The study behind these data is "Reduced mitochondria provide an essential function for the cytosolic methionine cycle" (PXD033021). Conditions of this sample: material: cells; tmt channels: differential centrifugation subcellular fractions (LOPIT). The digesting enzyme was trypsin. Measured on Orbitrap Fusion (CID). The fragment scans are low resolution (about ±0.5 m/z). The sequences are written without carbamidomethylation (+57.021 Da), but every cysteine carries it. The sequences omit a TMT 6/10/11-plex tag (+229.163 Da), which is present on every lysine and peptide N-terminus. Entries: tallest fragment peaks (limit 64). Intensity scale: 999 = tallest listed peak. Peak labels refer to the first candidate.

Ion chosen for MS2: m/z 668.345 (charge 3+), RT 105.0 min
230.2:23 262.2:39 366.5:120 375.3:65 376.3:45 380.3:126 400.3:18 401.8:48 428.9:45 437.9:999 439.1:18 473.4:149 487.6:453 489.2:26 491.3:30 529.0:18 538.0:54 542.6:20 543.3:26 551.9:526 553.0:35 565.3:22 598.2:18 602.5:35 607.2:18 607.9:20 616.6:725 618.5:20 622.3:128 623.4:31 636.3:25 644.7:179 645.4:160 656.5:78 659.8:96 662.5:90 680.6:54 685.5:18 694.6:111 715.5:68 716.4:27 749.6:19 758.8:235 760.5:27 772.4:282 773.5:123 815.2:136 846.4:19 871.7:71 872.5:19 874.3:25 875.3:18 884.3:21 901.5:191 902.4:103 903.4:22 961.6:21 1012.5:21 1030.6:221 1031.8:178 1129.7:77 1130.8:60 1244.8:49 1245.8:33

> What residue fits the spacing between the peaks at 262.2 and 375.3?
It works out to 113.1, which fits leucine or isoleucine (L/I) (residue mass 113.1).

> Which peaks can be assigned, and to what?
y2 +SR (262.2), y3 +L (375.3), y6 +VQI (715.5), y7 +G (772.4), y8 +E (901.5), y9 +E (1030.6), y10 +V (1129.7), y11 +D (1244.8), b3 +FMG (565.3), b4 +G (622.3), b5(2+) +H (380.3), b6 +D (874.3), b6(2+) (437.9), b7(2+) +V (487.6), b8(2+) +E (551.9), b10(2+) +EG (644.7), b11(2+) +V (694.6), b12(2+) +Q (758.8), b13(2+) +I (815.2), b14(2+) +L (871.7), y9-18 (1012.5), b9(2+) or y5 (616.6), p-18(3+) (662.5), b4+i (623.4), y6+i (716.4), y7+i (773.5), y8+i (902.4), y9+i (1031.8), y10+i (1130.8), y11+i (1245.8)

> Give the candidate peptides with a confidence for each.
FMGGHDVEEGVQILSR (99%)

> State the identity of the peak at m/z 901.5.
The peak at m/z 901.5 comes from y8, that is, the last 8 residues (EGVQILSR), charge 1+.